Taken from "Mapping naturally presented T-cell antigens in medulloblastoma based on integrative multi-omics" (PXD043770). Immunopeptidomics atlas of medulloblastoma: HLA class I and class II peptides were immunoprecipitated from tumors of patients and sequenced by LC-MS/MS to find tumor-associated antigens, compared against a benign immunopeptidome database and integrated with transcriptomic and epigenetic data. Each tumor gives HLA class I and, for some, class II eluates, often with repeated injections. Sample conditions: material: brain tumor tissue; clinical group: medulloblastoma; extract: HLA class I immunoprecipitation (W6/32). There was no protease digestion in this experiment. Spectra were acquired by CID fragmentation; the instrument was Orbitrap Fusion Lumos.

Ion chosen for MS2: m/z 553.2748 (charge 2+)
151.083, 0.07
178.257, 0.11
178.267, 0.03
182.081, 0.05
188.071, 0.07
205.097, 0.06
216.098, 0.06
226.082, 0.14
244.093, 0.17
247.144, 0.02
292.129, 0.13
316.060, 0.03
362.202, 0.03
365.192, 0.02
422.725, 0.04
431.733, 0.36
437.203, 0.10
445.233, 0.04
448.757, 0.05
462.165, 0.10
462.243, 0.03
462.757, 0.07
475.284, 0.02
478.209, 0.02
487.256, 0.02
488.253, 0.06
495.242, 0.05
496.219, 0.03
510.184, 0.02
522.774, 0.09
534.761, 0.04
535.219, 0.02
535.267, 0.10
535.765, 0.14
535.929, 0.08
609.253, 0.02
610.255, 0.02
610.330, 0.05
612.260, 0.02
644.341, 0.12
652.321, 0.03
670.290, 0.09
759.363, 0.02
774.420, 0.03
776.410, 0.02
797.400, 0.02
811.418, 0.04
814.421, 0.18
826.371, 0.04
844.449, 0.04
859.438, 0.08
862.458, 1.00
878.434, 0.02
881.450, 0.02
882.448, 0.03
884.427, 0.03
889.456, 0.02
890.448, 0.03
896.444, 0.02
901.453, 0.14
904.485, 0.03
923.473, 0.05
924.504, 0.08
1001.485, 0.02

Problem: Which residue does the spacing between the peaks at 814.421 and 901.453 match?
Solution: Observed 87.032, residue mass 87.032, matched to serine (S).

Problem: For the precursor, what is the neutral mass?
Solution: 1104.535 Da, found by subtracting 1.00728 from the m/z and multiplying the difference by 2.

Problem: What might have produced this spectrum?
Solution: NEPLRGFSW
Certainty: 0.99

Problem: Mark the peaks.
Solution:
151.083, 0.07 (?)
178.257, 0.11 (?)
178.267, 0.03 (?)
182.081, 0.05 (?)
188.071, 0.07 (?)
205.097, 0.06 (y1)
216.098, 0.06 (a2)
226.082, 0.14 (b2-H2O)
244.093, 0.17 (b2)
247.144, 0.02 (?)
292.129, 0.13 (y2)
316.060, 0.03 (?)
362.202, 0.03 (?)
365.192, 0.02 (?)
422.725, 0.04 (y7-H2O²⁺)
431.733, 0.36 (y7²⁺)
437.203, 0.10 (b4-NH3)
445.233, 0.04 (?)
448.757, 0.05 (?)
462.165, 0.10 (?)
462.243, 0.03 (?)
462.757, 0.07 (?)
475.284, 0.02 (?)
478.209, 0.02 (y4-H2O)
487.256, 0.02 (?)
488.253, 0.06 (?)
495.242, 0.05 (?)
496.219, 0.03 (y4)
510.184, 0.02 (?)
522.774, 0.09 (?)
534.761, 0.04 (?)
535.219, 0.02 (?)
535.267, 0.10 (?)
535.765, 0.14 (?)
535.929, 0.08 (?)
609.253, 0.02 (?)
610.255, 0.02 (?)
610.330, 0.05 (b5)
612.260, 0.02 (?)
644.341, 0.12 (?)
652.321, 0.03 (y5)
670.290, 0.09 (?)
759.363, 0.02 (?)
774.420, 0.03 (?)
776.410, 0.02 (?)
797.400, 0.02 (b7-NH3)
811.418, 0.04 (?)
814.421, 0.18 (b7)
826.371, 0.04 (?)
844.449, 0.04 (y7-H2O)
859.438, 0.08 (?)
862.458, 1.00 (y7)
878.434, 0.02 (?)
881.450, 0.02 (?)
882.448, 0.03 (?)
884.427, 0.03 (b8-NH3)
889.456, 0.02 (?)
890.448, 0.03 (?)
896.444, 0.02 (?)
901.453, 0.14 (b8)
904.485, 0.03 (?)
923.473, 0.05 (?)
924.504, 0.08 (?)
1001.485, 0.02 (?)